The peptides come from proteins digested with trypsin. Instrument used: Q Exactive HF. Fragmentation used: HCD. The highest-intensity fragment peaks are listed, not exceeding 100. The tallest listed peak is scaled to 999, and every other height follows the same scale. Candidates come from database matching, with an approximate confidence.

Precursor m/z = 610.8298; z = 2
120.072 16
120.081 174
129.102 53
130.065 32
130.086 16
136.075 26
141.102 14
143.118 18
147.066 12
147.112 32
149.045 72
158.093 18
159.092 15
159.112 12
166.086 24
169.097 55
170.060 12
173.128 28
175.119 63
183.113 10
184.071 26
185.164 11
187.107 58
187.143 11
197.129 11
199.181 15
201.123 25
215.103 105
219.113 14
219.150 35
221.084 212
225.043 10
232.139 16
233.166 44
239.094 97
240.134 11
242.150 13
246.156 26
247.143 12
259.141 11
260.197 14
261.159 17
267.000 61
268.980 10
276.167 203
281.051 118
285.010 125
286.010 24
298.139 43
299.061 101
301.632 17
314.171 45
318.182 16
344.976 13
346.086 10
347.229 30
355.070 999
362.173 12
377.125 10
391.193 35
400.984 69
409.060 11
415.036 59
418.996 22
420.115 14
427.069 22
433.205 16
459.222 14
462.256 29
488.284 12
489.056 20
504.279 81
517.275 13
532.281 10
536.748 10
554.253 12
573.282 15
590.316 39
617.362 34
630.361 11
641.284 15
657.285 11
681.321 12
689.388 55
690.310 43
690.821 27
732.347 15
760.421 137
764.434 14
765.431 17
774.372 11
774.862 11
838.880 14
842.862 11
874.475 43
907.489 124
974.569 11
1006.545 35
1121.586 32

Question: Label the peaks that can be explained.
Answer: 147.11 (y1 +K); 260.20 (y2 +L); 347.23 (y3 +S); 462.26 (y4 +D); 590.32 (y5 +Q); 689.39 (y6 +V); 760.42 (y7 +A); 907.49 (y8 +F); 1121.59 (y10 +DV); 215.10 (b2 +VD); 314.17 (b3 +V); 532.28 (b5 +FA); 129.10 (y1-H2O); 130.09 (y1-NH3); 573.28 (y5-NH3); 187.11 (a2); 504.28 (a5); 318.18 (internal-VFA); 362.17 (internal-DVF); 433.21 (internal-DVFA); 120.08 (F immonium)

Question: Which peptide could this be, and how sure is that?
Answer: VDVFAVQDSLK [firm, 99%]

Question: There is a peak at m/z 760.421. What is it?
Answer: m/z 760.421 is labelled y7, which refers to the last 7 residues (AVQDSLK), charge 1+.

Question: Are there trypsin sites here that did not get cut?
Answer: Count: 0.

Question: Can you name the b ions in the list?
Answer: b2, b3 and b5.

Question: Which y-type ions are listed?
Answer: y1, y2, y3, y4, y5, y6, y7, y8 and y10.